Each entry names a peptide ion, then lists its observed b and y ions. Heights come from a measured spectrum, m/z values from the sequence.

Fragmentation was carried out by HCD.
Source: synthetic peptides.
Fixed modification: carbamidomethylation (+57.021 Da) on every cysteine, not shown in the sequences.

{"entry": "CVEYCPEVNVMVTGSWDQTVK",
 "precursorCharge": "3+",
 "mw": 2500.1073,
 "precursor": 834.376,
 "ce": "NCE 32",
 "m_z": [920.447, 1021.495, 712.243, 147.113, 389.149, 590.314, 1120.563, 938.338, 347.229, 260.106, 1251.604, 552.212, 863.426, 1037.407, 475.287, 1151.450, 975.458, 776.394, 782.395, 246.181, 1171.046, 1250.518, 1056.990, 809.296, 1692.826, 511.251],
 "y": [999, 578, 487, 398, 384, 379, 365, 348, 317, 297, 256, 213, 195, 192, 186, 180, 150, 143, 108, 79, 45, 42, 33, 26, 23, 11],
 "annotation": ["y8", "y9", "b5", "y1", "b3", "y5", "y10", "b7", "y3", "b2", "y11", "b4", "y7", "b8", "y4", "b9", "y17^2", "y6", "y14^2", "y2", "y20^2", "b10", "y18^2", "b6", "y15", "y9^2"]}

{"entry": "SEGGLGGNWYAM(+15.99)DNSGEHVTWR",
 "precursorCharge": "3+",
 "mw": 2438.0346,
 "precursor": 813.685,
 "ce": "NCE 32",
 "m_z": [462.246, 217.082, 331.125, 175.119, 698.373, 561.314, 543.260, 674.291, 709.810, 791.341, 361.198, 971.469, 998.424, 1200.539, 1418.612, 1111.987, 274.103, 1581.675, 827.416, 349.690, 1085.512, 941.402, 486.238, 444.209, 858.374, 600.773, 1347.575, 414.212, 969.913, 1083.477, 442.722, 1938.819, 1741.676],
 "y": [999, 838, 567, 530, 392, 360, 360, 343, 326, 310, 302, 290, 259, 225, 203, 194, 179, 147, 140, 135, 133, 121, 93, 81, 78, 73, 66, 49, 33, 31, 28, 21, 15],
 "annotation": ["y3", "b2", "b4", "y1", "y5", "y4", "y9^2", "y11^2", "y12^2", "y13^2", "y2", "y8", "y17^2", "y10", "y12", "y20^2", "b3", "y13", "y6", "y5^2", "y9", "y15^2", "y8^2", "b5", "b9", "y10^2", "y11", "y6^2", "y16^2", "y19^2", "y7^2", "y16", "b17"]}

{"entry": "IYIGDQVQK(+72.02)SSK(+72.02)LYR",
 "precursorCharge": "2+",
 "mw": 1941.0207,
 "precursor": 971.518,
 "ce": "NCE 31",
 "m_z": [277.155, 1153.621, 1252.690, 175.119, 825.446, 1552.797, 1025.563, 338.182, 738.414, 451.266, 1380.748, 1665.881, 914.976, 690.346, 789.414, 562.287, 651.382, 1495.775, 390.239, 646.330, 802.930, 748.391, 626.848, 833.444, 559.298, 917.473, 447.260, 746.388, 1828.944],
 "y": [999, 939, 579, 560, 530, 478, 352, 329, 296, 147, 147, 144, 135, 118, 115, 100, 84, 72, 60, 40, 38, 30, 29, 27, 23, 18, 18, 18, 6],
 "annotation": ["b2", "y8", "y9", "y1", "y6", "y12", "y7", "y2", "y5", "y3", "y10", "y13", "y14^2", "b6", "b7", "b5", "y4", "y11", "b3", "b11^2", "b13^2", "y11^2", "y9^2", "y13^2", "b9^2", "b8", "b4", "b12^2", "y14"]}

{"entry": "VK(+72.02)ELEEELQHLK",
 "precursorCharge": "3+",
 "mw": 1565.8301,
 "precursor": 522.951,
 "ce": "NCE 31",
 "m_z": [147.113, 300.192, 429.234, 397.256, 260.197, 525.314, 542.318, 638.398, 734.388, 767.441, 896.484, 671.361, 319.703, 634.330, 1025.526, 654.328, 800.404, 1138.610, 929.446, 448.745, 569.809, 336.184, 1267.653, 1042.530, 1170.589, 400.705],
 "y": [999, 918, 852, 589, 587, 564, 559, 556, 460, 354, 339, 290, 268, 185, 180, 153, 146, 123, 101, 76, 72, 49, 35, 31, 16, 9],
 "annotation": ["y1", "b2", "b3", "y3", "y2", "y4", "b4", "y5", "y11^2", "y6", "y7", "b5", "y5^2", "y10^2", "y8", "b10^2", "b6", "y9", "b7", "y7^2", "y9^2", "b5^2", "y10", "b8", "b9", "b6^2"]}

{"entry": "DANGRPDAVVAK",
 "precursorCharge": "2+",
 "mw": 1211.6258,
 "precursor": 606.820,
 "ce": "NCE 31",
 "m_z": [147.113, 218.150, 896.422, 995.490, 428.256, 1066.528, 549.307, 317.218, 726.317, 448.715, 699.404, 797.354, 514.237, 187.071, 399.180, 487.324, 301.114, 498.249, 912.526, 513.788, 611.290, 416.287],
 "y": [999, 754, 699, 529, 364, 304, 232, 206, 185, 110, 97, 87, 72, 63, 59, 52, 42, 29, 15, 8, 8, 2],
 "annotation": ["y1", "y2", "b9", "b10", "y8^2", "b11", "y11^2", "y3", "b7", "b9^2", "y7", "b8", "b5", "b2", "b8^2", "y5", "b3", "b10^2", "y9", "y10^2", "b6", "y4"]}

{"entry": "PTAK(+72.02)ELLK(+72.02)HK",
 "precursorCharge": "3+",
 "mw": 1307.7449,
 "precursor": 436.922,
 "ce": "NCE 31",
 "m_z": [484.288, 597.372, 606.353, 284.172, 599.304, 147.113, 555.830, 839.499, 520.311, 470.261, 199.108, 710.456, 712.388, 300.155, 355.732, 299.190, 1039.615, 235.634, 270.145, 242.648, 420.253, 513.297, 825.472, 581.827, 1025.588, 142.589, 1110.652, 356.697],
 "y": [999, 987, 861, 744, 714, 561, 516, 463, 395, 376, 303, 290, 255, 220, 195, 189, 176, 162, 121, 89, 66, 29, 24, 17, 13, 13, 8, 4],
 "annotation": ["y3", "y4", "y9^2", "y2", "b5", "y1", "y8^2", "y6", "y7^2", "b4", "b2", "y5", "b6", "b5^2", "y5^2", "y4^2", "y7", "b4^2", "b3", "y3^2", "y6^2", "b8^2", "b7", "b9^2", "b8", "y2^2", "y8", "b6^2"]}

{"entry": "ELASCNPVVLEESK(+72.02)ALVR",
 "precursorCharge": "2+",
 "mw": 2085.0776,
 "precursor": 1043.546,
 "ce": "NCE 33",
 "m_z": [1411.816, 1116.626, 1215.694, 1003.542, 1525.858, 874.499, 175.119, 745.457, 243.134, 1314.763, 387.271, 458.309, 658.425, 314.171, 274.187],
 "y": [999, 778, 541, 400, 235, 225, 206, 139, 129, 111, 64, 61, 46, 41, 40],
 "annotation": ["y12", "y9", "y10", "y8", "y13", "y7", "y1", "y6", "b2", "y11", "y3", "y4", "y5", "b3", "y2"]}

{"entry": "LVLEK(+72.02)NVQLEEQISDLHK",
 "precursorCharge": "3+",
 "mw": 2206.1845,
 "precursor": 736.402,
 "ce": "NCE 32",
 "m_z": [213.160, 599.315, 284.172, 147.113, 969.500, 1211.627, 397.256, 876.960, 512.283, 1098.543, 712.399, 326.244, 996.572, 1339.685, 998.023, 655.403, 606.317, 1047.557, 840.457, 941.481, 300.161, 670.346, 1438.754, 769.445, 1552.797, 868.514, 356.703, 719.880, 498.790, 485.254, 1109.656, 420.732, 776.902, 434.761, 1495.800, 549.775, 1752.913, 1238.699],
 "y": [999, 496, 418, 365, 269, 260, 226, 217, 216, 197, 192, 189, 168, 136, 130, 122, 115, 109, 89, 85, 81, 70, 69, 64, 57, 45, 43, 42, 41, 39, 32, 31, 21, 21, 14, 13, 10, 10],
 "annotation": ["b2", "y5", "y2", "y1", "y8", "y10", "y3", "y14^2", "y4", "y9", "y6", "b3", "b8", "y11", "y16^2", "b5", "y10^2", "y17^2", "y7", "y15^2", "y5^2", "y11^2", "y12", "b6", "y13", "b7", "y6^2", "y12^2", "b8^2", "y8^2", "b9", "y7^2", "y13^2", "b7^2", "b12", "y9^2", "y14", "b10"]}

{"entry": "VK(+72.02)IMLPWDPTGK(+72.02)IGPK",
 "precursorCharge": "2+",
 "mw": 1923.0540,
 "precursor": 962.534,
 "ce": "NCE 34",
 "m_z": [300.192, 1267.668, 869.509, 413.276, 414.271, 544.316, 984.536, 301.187, 671.409, 1380.752, 1511.793, 1170.615, 614.387, 634.338, 1624.877, 147.113, 244.166, 657.400, 772.456],
 "y": [999, 982, 837, 813, 250, 240, 136, 136, 107, 106, 80, 77, 62, 56, 51, 45, 36, 32, 28],
 "annotation": ["b2", "y11", "y8", "b3", "y4", "b4", "y9", "y3", "y6", "y12", "y13", "y10", "y5", "y11^2", "y14", "y1", "y2", "b5", "y7"]}